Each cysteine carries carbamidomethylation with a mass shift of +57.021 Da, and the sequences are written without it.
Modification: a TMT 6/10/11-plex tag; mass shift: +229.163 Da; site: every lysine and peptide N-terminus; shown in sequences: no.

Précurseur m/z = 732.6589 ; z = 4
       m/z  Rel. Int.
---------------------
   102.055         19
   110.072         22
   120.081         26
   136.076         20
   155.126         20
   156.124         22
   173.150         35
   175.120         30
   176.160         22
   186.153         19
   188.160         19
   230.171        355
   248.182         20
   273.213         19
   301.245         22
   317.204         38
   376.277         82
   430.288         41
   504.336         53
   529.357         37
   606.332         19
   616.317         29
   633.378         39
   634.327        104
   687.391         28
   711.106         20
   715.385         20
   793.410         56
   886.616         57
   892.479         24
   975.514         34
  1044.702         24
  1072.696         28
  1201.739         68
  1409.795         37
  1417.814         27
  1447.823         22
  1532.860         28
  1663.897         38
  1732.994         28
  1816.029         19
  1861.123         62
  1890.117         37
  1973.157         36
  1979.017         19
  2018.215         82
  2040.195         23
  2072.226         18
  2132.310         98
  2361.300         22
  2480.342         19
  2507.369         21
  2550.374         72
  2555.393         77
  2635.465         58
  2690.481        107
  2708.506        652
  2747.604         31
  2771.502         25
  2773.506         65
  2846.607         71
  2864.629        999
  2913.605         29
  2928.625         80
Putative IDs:
1. SLVKWESENKM[Oxidation]VCEQK: 0.90
Modified residues: oxidation on M11; Calculated mass: 2926.6068 Da; Precursor mass error: -0.1 ppm; Share of listed intensity explained: 23%; Bonds covered: 12 of 15; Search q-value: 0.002; Protein: Cellular retinoic acid-binding protein 2 (CRABP2, P29373); Stretches of unproven order: S7-E8, N9-M11
Fragment annotation:
- 102.055: imm(E)
- 230.171: intact tag
- 317.204: b1
- 376.277: y1
- 430.288: b2
- 504.336: y2
- 529.357: b3
- 633.378: y3
- 793.410: y4
- 886.616: b4
- 892.479: y5
- 975.514: y6-CH4SO
- 1044.702: a5
- 1072.696: b5
- 1201.739: b6
- 1417.814: b8
- 2480.342: y14-H2O

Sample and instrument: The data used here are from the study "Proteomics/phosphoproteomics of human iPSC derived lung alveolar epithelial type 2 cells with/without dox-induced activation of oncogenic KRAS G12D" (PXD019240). The biological material was derived from Homo sapiens. Conditions of this sample: strain: iPSC line with NKX2-1 GFP and SFTPC tdTomato reporters; material: iPSC-derived alveolar epithelial type 2 cells; genotype: doxycycline-inducible KRAS G12D in AAVS1; extract: whole proteome; tmt mix: doxycycline vs vehicle. Digestion of the proteins employed trypsin. Tandem mass spectra were obtained on Q Exactive HF-X. Peaks come from MaxQuant's processed lists, in which most multiply charged fragments are given as 1+.